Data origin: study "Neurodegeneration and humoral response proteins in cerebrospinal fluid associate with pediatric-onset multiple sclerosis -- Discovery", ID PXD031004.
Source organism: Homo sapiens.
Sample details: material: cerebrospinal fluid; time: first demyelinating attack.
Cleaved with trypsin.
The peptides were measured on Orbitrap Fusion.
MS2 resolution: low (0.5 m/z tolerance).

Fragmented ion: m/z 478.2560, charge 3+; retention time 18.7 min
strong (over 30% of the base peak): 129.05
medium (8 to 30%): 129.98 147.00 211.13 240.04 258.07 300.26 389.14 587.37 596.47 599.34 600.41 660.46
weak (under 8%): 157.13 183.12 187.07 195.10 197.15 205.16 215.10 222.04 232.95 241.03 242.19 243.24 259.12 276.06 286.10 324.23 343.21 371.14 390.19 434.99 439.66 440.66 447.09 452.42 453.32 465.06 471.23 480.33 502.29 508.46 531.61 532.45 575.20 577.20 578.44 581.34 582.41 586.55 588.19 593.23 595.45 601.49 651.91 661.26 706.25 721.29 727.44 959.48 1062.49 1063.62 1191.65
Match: EELVEESQTKLK - high, 98%
Formula: C61H105N15O24
Theoretical neutral mass: 1431.7457 Da
Mass error: +0.3 ppm
Explained intensity: 39%
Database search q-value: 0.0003
Species: Homo sapiens
Measured neutral mass: 1431.746 Da
Residues the ladder does not order: E1-K10
Explained peaks:
mz,ion
129.05,y1-H2O
147.00,y1
453.32,b4-H2O
587.37,b10++
599.34,y5-H2O